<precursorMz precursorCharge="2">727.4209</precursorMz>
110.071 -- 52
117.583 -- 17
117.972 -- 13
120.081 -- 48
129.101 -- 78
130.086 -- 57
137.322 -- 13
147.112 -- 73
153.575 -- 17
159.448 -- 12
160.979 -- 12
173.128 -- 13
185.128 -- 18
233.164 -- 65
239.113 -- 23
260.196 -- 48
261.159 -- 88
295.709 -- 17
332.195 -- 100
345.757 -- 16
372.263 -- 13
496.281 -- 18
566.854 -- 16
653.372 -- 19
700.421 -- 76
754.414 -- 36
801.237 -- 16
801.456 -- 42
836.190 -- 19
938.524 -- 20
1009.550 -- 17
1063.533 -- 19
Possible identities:
  LFALAHTPETLLK (confidence 99%)
Formula: C69H112N16O18; Calculated monoisotopic mass: 1452.8341 Da; Error: -4.7 ppm; Explained intensity: 82%; Organism: Nitrospira moscoviensis; Residues the ladder does not order: L1-F2, P8-L11
Peak identities: 110.071 -> Imm-H, 120.081 -> Imm-F, 129.101 -> y1-H2O+, 130.086 -> y1-NH3+, 147.112 -> y1+, 185.128 -> AL internal, 233.164 -> a2+, 239.113 -> HT internal, 260.196 -> y2+, 261.159 -> b2+, 332.195 -> b3+, 496.281 -> y9-H2O++, 653.372 -> b6+, 700.421 -> y6+, 754.414 -> b7+, 801.456 -> y7+, 938.524 -> y8+, 1009.550 -> y9+, 1063.533 -> b10-H2O+

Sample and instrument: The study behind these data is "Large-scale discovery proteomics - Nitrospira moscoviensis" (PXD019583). Sample organism: Nitrospira moscoviensis. Recorded for this sample: run type: fraction series; strain: M-1; genome: NZ_CP011801.1; material: cells; medium: NOB mineral salts medium with nitrite; setting: membrane bioreactor, steady state; extract: soluble protein fraction, high pH reversed-phase fractionated; fraction: high pH fraction 7. Enzyme: trypsin. Spectra were acquired on Q Exactive.